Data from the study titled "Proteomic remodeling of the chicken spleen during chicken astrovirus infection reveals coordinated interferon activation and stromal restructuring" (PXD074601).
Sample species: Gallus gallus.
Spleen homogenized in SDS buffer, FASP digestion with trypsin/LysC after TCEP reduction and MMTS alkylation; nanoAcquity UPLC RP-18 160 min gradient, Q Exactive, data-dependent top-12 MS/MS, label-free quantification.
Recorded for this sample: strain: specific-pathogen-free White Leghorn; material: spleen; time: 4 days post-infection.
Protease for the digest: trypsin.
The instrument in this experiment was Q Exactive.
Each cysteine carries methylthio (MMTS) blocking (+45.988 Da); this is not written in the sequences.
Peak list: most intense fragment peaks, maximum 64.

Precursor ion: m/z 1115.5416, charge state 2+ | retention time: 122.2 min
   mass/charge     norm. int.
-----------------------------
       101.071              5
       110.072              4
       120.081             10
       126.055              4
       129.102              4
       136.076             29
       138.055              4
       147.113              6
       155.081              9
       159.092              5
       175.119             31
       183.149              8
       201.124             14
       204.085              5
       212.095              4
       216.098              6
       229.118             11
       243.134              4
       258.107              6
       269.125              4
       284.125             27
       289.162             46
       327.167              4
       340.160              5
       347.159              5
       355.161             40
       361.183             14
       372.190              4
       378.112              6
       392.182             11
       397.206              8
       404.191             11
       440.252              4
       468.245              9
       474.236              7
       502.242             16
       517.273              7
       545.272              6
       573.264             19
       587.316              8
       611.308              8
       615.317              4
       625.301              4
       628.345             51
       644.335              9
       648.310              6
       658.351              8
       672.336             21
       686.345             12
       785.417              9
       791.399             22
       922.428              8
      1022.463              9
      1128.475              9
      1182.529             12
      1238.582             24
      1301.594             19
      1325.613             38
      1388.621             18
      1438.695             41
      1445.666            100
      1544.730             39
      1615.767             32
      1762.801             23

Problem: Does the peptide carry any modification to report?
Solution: No modification to report.

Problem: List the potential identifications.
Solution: IPGEAFAVGSGSSYAYGVLDGGR
Estimated confidence: 0.99
Other candidates: -

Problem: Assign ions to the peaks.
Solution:
m/z 175.119: y1 +R
m/z 289.162: y3 +GG
m/z 404.191: y4 +D
m/z 517.273: y5 +L
m/z 1301.594: y13
m/z 1388.621: y14 +S
m/z 1445.666: y15 +G
m/z 1544.730: y16 +V
m/z 1615.767: y17 +A
m/z 397.206: b4
m/z 468.245: b5 +A
m/z 615.317: b6 +F
m/z 686.345: b7 +A
m/z 785.417: b8 +V
m/z 183.149: a2
m/z 440.252: a5
m/z 587.316: a6
m/z 658.351: a7
m/z 155.081: int(PG)
m/z 201.124: int(LD-CO)
m/z 229.118: int(LD)
m/z 258.107: int(GEA)
m/z 284.125: int(PGE)
m/z 355.161: int(PGEA)
m/z 573.264: int(PGEAFA)
m/z 120.081: imm(F)
m/z 136.076: imm(Y)

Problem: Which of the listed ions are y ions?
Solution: y1, y3, y4, y5, y13, y14, y15, y16 and y17.